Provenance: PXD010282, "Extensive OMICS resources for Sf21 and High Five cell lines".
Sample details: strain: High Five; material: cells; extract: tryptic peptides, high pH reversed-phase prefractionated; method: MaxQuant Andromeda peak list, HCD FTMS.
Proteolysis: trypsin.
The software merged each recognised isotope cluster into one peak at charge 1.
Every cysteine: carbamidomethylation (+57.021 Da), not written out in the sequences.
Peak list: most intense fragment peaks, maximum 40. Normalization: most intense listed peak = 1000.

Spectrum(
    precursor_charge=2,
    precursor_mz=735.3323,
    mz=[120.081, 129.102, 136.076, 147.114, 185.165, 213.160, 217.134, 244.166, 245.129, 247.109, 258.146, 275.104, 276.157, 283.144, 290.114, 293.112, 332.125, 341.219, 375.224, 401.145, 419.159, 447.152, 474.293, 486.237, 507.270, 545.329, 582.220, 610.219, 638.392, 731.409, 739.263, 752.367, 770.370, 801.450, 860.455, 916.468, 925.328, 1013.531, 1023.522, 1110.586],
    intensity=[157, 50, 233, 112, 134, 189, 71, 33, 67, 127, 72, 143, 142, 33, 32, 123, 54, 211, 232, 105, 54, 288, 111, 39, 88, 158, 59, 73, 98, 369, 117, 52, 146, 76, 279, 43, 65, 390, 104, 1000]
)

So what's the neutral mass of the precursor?
1468.650 Da, where the mass equals 2 times (m/z − 1.00728).

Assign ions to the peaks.
147.11 = y1 +K, 276.16 = y2 +E, 375.22 = y3 +V, 474.29 = y4 +V, 545.33 = y5 +A, 731.41 = y6 +W, 860.46 = y7 +E, 1023.52 = y8 +Y, 275.10 = b2 +[Gln->pyro-Glu]-QY, 332.13 = b3 +G, 447.15 = b4 +D, 610.22 = b5 +Y, 739.26 = b6 +E, 925.33 = b7 +W, 129.10 = y1-H2O, 258.15 = y2-H2O, 247.11 = a2, 419.16 = a4, 582.22 = a5, 293.11 = int(YE), 486.24 = int(EWAV), 136.08 = Imm-Y

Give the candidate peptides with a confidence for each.
  [Gln->pyro-Glu]-QYGDYEWAVVEK, probability 0.99

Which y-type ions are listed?
y1, y2, y3, y4, y5, y6, y7 and y8.

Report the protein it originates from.
Tubulin--tyrosine ligase-like protein 12 (LOC113504841, A0A7E5WS43, Trichoplusia ni), residues 510 to 521.

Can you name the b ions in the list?
b2, b3, b4, b5, b6 and b7.

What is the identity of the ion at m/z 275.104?
At m/z 275.104 the ion is b2, which denotes the first 2 residues (QY), charge 1+.